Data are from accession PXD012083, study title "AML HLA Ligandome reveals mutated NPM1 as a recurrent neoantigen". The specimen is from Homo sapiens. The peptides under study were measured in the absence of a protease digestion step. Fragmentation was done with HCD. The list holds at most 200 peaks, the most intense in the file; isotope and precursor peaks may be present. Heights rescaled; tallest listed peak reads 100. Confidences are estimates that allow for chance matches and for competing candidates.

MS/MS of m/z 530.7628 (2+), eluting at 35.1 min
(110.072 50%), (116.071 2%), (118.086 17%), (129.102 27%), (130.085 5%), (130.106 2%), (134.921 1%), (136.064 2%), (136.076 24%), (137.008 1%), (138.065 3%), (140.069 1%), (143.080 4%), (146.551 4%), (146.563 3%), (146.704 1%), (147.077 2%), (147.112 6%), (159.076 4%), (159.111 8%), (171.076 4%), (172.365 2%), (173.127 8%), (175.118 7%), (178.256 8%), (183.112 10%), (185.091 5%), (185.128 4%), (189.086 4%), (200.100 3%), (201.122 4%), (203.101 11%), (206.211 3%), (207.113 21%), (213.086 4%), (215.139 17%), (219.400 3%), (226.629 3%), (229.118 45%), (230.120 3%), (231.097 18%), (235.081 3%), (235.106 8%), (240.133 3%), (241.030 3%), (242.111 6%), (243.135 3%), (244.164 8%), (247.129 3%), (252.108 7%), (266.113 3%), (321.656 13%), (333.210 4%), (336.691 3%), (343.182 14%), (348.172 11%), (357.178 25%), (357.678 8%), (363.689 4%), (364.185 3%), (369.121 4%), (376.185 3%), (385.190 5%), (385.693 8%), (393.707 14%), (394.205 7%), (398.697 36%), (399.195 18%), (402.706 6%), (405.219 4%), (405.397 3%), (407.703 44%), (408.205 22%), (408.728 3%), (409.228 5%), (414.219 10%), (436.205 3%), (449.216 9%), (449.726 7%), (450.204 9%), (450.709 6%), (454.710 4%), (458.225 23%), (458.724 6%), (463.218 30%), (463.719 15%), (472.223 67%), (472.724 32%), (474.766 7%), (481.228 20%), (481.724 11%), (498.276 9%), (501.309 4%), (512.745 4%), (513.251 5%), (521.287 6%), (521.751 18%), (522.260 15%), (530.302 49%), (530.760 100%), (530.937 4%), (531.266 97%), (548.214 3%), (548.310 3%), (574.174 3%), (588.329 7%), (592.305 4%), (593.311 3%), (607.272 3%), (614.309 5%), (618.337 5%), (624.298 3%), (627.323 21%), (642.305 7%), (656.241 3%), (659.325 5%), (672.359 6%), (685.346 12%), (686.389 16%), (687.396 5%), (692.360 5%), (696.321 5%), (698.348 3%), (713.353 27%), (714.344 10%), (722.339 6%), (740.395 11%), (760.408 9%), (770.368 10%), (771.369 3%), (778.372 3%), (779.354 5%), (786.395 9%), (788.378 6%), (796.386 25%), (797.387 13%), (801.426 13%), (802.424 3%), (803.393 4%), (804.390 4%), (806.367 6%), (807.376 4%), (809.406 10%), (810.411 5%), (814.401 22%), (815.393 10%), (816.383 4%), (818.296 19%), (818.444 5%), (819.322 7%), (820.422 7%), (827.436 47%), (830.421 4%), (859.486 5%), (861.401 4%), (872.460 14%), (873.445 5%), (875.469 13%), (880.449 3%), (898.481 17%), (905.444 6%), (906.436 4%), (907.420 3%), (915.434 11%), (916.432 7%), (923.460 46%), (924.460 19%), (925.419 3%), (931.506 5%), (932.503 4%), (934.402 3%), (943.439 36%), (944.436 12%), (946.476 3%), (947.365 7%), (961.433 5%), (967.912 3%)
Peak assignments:
y1: 118.09
y2: 247.13
y3: 348.17
y7: 809.41
y7++: 405.22
y8: 923.46
b2: 252.11
b5: 642.31
b5++: 321.66
b6: 713.35
b6++: 357.18
b7: 814.40
b7++: 407.70
b8: 943.44
b8++: 472.22
y2-H2O: 229.12
y8-H2O: 905.44
y8-NH3: 906.44
b2-NH3: 235.08
b5-H2O: 624.30
b6-NH3: 696.32
b7-H2O: 796.39
b7-H2O++: 398.70
b8-H2O: 925.42
b8-H2O++: 463.22
precursor-H2O++: 521.75
precursor++: 530.76
int(SA): 159.08
int(TE-CO): 203.10
int(FS-CO): 207.11
int(TE-H2O): 213.09
int(TE): 231.10
int(FS): 235.11
imm(H): 110.07
y2-H2O isotope: 230.12
b6++ isotope: 357.68
b7-H2O++ isotope: 399.20
b7++ isotope: 408.21
b8-H2O++ isotope: 463.72
b8++ isotope: 472.72
precursor++ isotope: 531.27
b7-H2O isotope: 797.39
y7 isotope: 810.41
y8 isotope: 924.46
b8 isotope: 944.44
Potential peptides:
1) HNRFSATEV: 0.99
Modified residues: none
Elemental formula: C45H69N15O15
Calculated mass: 1059.5098 Da
Mass error: +1.2 ppm
Matched intensity: 51%
Backbone bonds with an ion: 6 of 8
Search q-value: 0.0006
From protein: Cell cycle and apoptosis regulator protein 2 (CCAR2, Q8N163)
Protein's organism: Homo sapiens
Order not shown by the fragments: R3-S5